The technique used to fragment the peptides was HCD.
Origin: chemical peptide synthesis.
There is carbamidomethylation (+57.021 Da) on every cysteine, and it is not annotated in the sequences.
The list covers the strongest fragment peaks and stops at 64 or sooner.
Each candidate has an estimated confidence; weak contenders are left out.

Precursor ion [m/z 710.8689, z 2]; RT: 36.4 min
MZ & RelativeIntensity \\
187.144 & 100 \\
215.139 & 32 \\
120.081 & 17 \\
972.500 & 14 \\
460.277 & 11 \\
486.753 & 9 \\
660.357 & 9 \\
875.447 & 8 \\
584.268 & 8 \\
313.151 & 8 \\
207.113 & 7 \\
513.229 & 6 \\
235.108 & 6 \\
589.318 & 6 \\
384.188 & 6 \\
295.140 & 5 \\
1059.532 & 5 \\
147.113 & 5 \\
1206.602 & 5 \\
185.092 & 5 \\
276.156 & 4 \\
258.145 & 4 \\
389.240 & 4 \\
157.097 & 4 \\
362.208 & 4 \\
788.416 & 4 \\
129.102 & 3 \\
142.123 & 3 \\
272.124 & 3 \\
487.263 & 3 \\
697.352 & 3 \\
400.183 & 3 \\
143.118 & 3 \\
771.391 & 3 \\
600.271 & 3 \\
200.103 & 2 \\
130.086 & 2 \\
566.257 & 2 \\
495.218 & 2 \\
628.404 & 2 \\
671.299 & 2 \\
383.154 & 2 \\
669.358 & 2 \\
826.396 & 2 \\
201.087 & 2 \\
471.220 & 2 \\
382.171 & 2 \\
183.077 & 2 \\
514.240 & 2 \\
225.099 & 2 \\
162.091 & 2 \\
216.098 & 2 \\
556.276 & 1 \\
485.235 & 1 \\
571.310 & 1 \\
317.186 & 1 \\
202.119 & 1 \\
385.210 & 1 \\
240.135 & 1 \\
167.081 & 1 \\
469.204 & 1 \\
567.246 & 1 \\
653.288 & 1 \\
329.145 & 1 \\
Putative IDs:
* TIFSPSQAEALEK [0.99]
Elemental formula: C63H101N15O22 | Theoretical neutral mass: 1419.7246 Da | Mass error: -0.9 ppm | Cleavages seen: 11 of 12 | Measured neutral mass: 1419.723 Da | Order not shown by the fragments: T1-I2
Annotation:
  147.113 y1
  276.156 y2
  389.240 y3
  460.277 y4
  589.318 y5
  660.357 y6
  788.416 y7
  875.447 y8
  972.500 y9
  486.753 y9^2
  1059.532 y10
  1206.602 y11
  215.139 b2
  362.208 b3
  129.102 y1-18
  130.086 y1-17
  258.145 y2-18
  571.310 y5-18
  771.391 y7-17
  187.144 a2
  157.097 internal SP-28
  167.081 internal SP-18
  183.077 internal AE-18
  185.092 internal SP
  200.103 internal QA
  201.087 internal AE
  207.113 internal FS-28
  216.098 internal SQ
  235.108 internal FS
  272.124 internal SPS
  295.140 internal PSQ-18
  313.151 internal PSQ
  329.145 internal QAE
  384.188 internal PSQA
  385.210 internal AEAL
  400.183 internal SPSQ
  513.229 internal PSQAE
  584.268 internal PSQAEA
  120.081 imm F